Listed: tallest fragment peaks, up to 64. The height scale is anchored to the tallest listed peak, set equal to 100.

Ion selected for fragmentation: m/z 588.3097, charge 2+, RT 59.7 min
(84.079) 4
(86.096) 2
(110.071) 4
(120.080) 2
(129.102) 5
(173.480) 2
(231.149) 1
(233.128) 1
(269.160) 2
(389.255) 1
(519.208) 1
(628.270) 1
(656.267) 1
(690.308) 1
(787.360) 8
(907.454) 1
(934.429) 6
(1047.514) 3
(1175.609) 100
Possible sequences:
#1 KLFPYEEHL	confident
Modified residues: none
Molecular formula: C57H82N12O15
Theoretical neutral mass: 1174.6023 Da
Error: +2.2 ppm
Share of listed intensity explained: 93%
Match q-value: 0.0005
Species: Homo sapiens
Observed mass: 1174.605 Da
Matched peaks: 84.079 -> Imm-K-17 | 86.096 -> Imm-L/I | 110.071 -> Imm-H | 120.080 -> Imm-F | 269.160 -> y(2) | 389.255 -> b(3) | 519.208 -> int PYEE | 656.267 -> int PYEEH | 690.308 -> y(5) | 787.360 -> y(6) | 907.454 -> b(7) | 934.429 -> y(7) | 1047.514 -> y(8) | 1175.609 -> precursor

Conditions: The sample derives from Homo sapiens. Conditions of this sample: run type: fraction series; strain: SK-N-MC expressing HLA-A*02:01; material: cells; health: Ewing sarcoma; treatment: untreated; extract: HLA class I peptides (bb7.2 immunoprecipitation); fraction: 3. No protease was used to prepare these peptides. MS instrument: Orbitrap Fusion.